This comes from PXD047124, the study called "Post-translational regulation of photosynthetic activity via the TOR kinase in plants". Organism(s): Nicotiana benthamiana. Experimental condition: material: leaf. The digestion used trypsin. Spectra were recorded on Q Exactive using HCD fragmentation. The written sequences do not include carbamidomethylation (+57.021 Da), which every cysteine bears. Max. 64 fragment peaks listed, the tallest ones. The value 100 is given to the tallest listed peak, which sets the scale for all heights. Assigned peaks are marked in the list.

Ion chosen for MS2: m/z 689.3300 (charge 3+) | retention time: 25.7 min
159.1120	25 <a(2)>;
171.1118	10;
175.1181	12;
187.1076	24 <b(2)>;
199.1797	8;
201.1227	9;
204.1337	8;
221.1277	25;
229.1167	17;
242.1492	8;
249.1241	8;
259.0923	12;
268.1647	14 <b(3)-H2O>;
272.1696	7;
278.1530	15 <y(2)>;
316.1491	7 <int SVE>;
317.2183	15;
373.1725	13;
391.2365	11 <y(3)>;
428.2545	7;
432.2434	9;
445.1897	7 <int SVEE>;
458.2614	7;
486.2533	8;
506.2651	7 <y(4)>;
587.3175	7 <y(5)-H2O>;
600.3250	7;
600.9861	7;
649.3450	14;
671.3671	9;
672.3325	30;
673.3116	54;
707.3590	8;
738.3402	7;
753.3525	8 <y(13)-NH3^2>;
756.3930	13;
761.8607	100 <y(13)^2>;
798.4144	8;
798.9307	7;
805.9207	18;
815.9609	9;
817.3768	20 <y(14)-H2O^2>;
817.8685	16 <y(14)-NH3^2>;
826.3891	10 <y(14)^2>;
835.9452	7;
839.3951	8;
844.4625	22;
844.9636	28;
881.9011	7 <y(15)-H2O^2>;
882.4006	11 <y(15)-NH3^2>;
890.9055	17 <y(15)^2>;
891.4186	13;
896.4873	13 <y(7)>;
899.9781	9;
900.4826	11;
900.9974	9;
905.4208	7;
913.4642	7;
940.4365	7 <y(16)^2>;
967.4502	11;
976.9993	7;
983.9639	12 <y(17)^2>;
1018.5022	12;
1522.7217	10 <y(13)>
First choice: VSVEEPGNENDKYVDIMK (leaning) / VSVEEPGNENDKYVDLMK (doubtful)
I/L variants: identical fragment masses.
Measured neutral mass: 2064.968 Da